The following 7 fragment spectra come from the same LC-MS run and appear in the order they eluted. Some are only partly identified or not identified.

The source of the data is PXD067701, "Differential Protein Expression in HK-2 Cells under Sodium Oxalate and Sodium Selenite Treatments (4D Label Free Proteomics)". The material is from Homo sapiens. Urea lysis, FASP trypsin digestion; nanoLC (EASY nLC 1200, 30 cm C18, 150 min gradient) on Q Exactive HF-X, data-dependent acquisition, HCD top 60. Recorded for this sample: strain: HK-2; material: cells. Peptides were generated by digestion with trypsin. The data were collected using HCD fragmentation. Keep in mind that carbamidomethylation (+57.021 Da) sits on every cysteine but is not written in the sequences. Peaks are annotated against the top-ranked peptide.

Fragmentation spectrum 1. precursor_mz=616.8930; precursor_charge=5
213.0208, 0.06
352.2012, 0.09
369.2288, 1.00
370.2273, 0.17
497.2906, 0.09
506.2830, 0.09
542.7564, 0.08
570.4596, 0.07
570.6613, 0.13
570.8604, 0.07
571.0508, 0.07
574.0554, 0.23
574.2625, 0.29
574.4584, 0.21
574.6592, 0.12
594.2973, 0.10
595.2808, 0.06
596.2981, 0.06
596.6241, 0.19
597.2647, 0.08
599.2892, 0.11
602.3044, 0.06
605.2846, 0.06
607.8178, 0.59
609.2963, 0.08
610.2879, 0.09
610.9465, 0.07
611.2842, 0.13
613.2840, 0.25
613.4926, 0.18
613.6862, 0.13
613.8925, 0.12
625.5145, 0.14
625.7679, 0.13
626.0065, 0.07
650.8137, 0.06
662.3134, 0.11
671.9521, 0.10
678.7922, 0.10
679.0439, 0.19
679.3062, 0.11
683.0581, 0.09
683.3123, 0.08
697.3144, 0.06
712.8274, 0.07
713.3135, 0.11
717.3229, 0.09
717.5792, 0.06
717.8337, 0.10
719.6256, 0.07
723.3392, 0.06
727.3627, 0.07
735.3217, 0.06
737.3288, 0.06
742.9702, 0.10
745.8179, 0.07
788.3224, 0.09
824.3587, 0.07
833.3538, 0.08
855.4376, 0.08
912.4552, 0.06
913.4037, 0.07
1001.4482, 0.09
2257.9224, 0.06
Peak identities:
mz,ion
369.2288,y3
613.2840,y5
723.3392,y19+++
574.0554,y25^5
352.2012,b3
697.3144,b6
913.4037,b8
742.9702,b20+++
595.2808,y5-H2O
679.3062,b6-H2O
735.3217,b13-H2O++
Peptide call: TLHTEDTDHQHTASHGEEEALKEDPPR (confidence 60%)

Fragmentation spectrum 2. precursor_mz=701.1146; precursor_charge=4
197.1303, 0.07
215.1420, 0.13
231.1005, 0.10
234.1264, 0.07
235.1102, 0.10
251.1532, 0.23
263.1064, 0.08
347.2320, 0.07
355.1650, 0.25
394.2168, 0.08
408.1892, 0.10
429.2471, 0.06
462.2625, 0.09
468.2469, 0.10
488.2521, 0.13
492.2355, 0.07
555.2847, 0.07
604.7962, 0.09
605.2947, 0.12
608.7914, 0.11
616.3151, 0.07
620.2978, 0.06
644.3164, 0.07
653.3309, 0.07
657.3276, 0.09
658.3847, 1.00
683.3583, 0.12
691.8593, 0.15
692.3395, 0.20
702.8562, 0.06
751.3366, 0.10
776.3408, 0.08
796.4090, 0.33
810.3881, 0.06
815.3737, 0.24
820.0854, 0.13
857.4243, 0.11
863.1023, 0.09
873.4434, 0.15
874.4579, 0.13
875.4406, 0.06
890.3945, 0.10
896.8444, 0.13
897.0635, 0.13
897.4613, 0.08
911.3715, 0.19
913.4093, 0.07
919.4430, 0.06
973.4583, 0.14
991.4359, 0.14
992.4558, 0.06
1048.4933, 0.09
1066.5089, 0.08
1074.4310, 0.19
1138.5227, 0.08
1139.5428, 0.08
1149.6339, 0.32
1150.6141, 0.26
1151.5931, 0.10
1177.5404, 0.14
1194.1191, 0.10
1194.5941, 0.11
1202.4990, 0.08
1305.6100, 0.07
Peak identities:
mz,ion
919.4430,y8
1048.4933,y9
1177.5404,y10
653.3309,y11++
702.8562,y12++
873.4434,y15++
1194.1191,y21++
796.4090,y21+++
820.0854,y22+++
863.1023,y23+++
215.1420,b2
644.3164,y11-H2O++
197.1303,b2-H2O
1151.5931,b11-H2O
Peptide call: ITEAPASEKEIVEVKEENIEDATEK (confidence 90%)

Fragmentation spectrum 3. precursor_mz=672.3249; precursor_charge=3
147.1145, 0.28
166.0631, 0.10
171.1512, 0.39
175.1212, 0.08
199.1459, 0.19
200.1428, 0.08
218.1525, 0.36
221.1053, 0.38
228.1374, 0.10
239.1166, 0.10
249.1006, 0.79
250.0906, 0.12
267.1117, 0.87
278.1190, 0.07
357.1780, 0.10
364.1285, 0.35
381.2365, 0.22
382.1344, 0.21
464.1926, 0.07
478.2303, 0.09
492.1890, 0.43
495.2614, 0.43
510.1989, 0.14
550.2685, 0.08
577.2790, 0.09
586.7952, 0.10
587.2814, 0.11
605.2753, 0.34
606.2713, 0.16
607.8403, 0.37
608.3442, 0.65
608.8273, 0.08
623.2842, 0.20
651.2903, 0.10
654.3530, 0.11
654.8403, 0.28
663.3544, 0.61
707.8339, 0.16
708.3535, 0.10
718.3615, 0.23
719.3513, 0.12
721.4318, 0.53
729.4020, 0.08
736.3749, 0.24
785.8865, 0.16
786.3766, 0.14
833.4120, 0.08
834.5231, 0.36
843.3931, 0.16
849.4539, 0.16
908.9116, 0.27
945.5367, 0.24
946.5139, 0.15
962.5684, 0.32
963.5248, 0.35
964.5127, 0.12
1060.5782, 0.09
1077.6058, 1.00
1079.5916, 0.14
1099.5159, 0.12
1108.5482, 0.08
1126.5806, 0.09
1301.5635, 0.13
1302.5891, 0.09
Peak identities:
mz,ion
175.1212,y1
833.4120,y6
1099.5159,y8
1301.5635,y10
651.2903,y10++
707.8339,y11++
785.8865,y13++
843.3931,y14++
908.9116,y15++
199.1459,b2
171.1512,a2
Peptide call: VVMDGVISDHECQELQR (confidence 90%)

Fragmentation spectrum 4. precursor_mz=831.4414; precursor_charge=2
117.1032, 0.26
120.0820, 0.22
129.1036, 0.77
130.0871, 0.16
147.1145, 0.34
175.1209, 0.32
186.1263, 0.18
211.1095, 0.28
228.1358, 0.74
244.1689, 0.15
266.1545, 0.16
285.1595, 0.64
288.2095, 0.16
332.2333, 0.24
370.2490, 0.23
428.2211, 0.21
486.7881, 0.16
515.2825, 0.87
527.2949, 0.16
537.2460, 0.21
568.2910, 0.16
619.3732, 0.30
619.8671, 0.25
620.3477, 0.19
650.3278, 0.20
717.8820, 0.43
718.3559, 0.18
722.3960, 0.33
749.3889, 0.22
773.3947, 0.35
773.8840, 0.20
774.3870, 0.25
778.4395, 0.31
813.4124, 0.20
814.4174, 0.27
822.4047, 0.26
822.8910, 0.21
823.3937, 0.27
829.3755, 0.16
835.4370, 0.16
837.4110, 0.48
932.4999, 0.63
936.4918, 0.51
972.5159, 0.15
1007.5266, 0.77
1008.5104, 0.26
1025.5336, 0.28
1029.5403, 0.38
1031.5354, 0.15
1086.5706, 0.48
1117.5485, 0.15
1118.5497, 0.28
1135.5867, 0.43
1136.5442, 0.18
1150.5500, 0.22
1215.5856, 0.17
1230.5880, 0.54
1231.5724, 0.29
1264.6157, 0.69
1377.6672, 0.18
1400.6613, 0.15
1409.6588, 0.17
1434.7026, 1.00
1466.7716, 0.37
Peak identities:
mz,ion
147.1145,y1
332.2333,y3
722.3960,y6
837.4110,y7
936.4918,y8
1007.5266,y9
1135.5867,y10
568.2910,y10++
1264.6157,y11
717.8820,y13++
228.1358,b2
285.1595,b3
527.2949,b5
129.1036,y1-H2O
130.0871,y1-NH3
1118.5497,y10-NH3
773.3947,y14-NH3++
211.1095,b2-NH3
749.3889,b14-H2O++
428.2211,internal QGLE
120.0820,imm F
Peptide call: VQGLEQAVDNFEGKK (confidence 99%)

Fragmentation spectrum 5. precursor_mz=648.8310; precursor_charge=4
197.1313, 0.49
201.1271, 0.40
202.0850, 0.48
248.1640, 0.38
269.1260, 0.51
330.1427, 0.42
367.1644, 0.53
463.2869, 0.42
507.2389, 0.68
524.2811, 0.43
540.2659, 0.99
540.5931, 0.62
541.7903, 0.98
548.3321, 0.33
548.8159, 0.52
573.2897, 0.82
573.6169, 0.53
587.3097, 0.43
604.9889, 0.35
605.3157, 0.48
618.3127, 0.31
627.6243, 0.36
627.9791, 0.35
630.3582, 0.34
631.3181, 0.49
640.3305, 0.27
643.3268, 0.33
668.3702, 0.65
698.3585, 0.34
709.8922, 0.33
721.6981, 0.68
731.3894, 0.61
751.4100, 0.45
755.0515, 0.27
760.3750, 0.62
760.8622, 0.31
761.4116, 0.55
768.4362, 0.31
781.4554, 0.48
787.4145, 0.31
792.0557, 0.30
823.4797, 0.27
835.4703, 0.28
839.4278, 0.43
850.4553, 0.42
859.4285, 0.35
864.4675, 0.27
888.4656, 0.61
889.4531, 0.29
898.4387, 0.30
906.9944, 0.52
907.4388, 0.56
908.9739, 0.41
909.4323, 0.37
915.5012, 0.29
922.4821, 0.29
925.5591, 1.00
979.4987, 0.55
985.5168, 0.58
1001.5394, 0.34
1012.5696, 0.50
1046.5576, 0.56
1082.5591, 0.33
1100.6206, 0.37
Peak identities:
mz,ion
985.5168,y8
1082.5591,y9
541.7903,y9++
Peptide call: DPLDIIQQGQTDWPAVKSFYDR (confidence 60%); alternatively SNQVAFQHFQELDEHISYVATK picked at isotope +1 (confidence 20%)

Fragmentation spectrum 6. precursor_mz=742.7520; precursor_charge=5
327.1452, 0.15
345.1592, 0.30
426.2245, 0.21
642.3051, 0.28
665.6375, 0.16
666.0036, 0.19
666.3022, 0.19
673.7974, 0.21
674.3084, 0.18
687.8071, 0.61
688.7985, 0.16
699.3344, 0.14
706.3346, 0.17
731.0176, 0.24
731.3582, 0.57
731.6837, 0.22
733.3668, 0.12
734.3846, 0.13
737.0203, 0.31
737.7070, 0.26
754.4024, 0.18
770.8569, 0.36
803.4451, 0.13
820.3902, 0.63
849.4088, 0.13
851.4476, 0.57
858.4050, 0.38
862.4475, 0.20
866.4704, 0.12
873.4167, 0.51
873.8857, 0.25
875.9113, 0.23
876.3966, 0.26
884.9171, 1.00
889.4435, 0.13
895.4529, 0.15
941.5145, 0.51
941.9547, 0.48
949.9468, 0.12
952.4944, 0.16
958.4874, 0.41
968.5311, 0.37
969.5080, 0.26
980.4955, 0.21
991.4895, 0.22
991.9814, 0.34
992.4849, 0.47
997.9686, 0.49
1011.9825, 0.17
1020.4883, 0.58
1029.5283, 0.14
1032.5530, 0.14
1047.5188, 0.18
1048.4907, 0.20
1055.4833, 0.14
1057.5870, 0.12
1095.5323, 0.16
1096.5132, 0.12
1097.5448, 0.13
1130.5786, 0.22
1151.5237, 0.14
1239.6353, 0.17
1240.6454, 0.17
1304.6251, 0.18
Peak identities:
mz,ion
754.4024,y6
851.4476,y7
426.2245,y7++
980.4955,y8
849.4088,y13++
884.9171,y14++
997.9686,y16++
665.6375,y16+++
1055.4833,y17++
1048.4907,y26+++
687.8071,b12++
858.4050,b15++
1096.5132,b28+++
875.9113,y14-H2O++
876.3966,y14-NH3++
Peptide call: NDLSHPIHADNCLLDPEANECWKEPPAYTFR (confidence 90%)

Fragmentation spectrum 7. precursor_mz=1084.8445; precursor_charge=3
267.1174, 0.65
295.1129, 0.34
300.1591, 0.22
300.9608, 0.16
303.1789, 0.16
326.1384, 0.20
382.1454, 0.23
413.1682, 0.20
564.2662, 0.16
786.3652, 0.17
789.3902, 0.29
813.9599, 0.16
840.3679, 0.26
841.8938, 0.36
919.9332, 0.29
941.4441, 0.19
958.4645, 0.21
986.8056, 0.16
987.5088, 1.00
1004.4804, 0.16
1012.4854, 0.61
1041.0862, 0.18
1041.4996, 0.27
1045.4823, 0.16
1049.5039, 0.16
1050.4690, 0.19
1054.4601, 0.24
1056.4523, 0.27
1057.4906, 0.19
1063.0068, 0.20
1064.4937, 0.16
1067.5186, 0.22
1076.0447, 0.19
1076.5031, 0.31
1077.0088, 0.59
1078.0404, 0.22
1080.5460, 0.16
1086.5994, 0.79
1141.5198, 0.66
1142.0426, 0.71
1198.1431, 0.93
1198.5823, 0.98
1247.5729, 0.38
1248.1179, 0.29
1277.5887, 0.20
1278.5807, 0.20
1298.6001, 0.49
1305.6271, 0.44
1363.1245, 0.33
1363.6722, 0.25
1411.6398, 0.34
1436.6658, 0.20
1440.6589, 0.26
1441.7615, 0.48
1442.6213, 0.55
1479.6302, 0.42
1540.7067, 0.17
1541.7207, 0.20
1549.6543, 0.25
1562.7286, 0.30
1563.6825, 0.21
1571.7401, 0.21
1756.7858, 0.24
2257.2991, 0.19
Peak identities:
mz,ion
840.3679,y7
1056.4523,y9
841.8938,y15++
919.9332,y16++
1012.4854,y18++
1077.0088,y19++
1141.5198,y20++
295.1129,b2
382.1454,b3
1049.5039,b18++
1277.5887,b23-NH3++
267.1174,a2
Peptide call: MYSFDDVLEEGKRPPTMTVSEASYQSER (confidence 90%)